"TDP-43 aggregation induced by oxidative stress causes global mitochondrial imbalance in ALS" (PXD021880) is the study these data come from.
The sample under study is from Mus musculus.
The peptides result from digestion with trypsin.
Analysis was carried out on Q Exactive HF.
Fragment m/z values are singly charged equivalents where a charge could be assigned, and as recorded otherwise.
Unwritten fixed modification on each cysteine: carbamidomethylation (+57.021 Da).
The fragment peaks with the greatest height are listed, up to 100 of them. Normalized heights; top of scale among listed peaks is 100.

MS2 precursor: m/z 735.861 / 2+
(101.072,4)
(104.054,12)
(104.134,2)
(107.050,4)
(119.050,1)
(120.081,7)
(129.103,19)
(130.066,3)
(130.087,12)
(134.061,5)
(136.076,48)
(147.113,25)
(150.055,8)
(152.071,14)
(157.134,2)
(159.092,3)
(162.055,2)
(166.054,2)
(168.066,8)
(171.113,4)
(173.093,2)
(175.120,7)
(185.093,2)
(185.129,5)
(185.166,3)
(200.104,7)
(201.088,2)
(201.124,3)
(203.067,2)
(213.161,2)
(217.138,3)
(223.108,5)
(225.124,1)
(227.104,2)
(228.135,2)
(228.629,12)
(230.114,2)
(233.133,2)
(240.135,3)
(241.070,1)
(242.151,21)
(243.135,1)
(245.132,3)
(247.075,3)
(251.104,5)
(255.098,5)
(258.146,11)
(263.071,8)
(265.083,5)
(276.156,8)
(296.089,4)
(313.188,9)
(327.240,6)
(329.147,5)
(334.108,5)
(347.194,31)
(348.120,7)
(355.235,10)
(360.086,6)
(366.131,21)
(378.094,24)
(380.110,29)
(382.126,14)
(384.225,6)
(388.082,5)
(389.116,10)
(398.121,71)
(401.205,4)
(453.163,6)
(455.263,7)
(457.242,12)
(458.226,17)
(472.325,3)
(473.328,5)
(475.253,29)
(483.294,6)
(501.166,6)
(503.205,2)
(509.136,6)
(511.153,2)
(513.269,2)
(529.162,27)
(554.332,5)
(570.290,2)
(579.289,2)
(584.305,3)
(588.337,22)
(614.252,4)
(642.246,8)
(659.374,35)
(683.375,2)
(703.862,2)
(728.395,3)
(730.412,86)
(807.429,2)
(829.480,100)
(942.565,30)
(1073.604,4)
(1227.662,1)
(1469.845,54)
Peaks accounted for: y1 +K 147.11; y2 +E 276.16; y3 +A 347.19; y4 +Q 475.25; y5 +I 588.34; y6 +A 659.37; y7 +A 730.41; y8 +V 829.48; y9 +I 942.57; b2 +YS 251.10; b3 +D 366.13; b4 +M(+31.99) 529.16; b5 +I 642.25; y1-H2O 129.10; y1-NH3 130.09; y2-H2O 258.15; y4-H2O 457.24; y4-NH3 458.23; b3-H2O 348.12; b4-H2O 511.15; a2 223.11; a4 501.17; a5 614.25; int. AI-CO 157.13; int. VA 171.11; int. AE-CO 173.09; int. AI 185.13; int. IV-CO 185.17; int. QA 200.10; int. AE 201.09; int. SD 203.07; int. IV 213.16; int. IQ 242.15; int. AIQ 313.19; int. QAE 329.15; int. IVAA 355.24; int. AAIQ 384.23; immonium Q 101.07; immonium M 104.05; immonium Y 136.08
Candidates, best first:
* YSDM(+31.99)IVAAIQAEK - 0.65
Measured neutral mass: 1469.707 Da